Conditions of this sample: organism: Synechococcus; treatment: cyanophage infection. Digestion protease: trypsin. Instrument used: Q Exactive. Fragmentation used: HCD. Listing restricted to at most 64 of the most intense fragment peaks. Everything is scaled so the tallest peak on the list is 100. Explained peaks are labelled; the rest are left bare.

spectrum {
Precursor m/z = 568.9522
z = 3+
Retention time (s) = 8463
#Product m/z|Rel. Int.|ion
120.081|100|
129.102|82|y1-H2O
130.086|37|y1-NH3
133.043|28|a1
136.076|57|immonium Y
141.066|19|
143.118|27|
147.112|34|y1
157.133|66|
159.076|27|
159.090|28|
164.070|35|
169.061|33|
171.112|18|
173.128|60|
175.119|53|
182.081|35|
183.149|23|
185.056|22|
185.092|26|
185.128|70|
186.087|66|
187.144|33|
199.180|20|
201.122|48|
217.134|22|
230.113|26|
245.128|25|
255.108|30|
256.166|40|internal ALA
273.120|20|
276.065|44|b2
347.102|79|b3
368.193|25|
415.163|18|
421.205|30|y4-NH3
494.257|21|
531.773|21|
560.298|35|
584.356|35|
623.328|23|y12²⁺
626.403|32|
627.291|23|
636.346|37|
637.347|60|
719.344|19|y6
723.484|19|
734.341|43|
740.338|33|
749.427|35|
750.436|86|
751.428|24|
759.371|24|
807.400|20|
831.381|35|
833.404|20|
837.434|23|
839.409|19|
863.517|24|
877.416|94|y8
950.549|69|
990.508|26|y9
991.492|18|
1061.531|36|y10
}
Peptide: C[+57.0215]DALAIAIGTSH[+57.0215]GAYK
Conf.: more likely than not, 70%
Other candidates: something else (less likely, 30%)
Observed mass: 1703.835 Da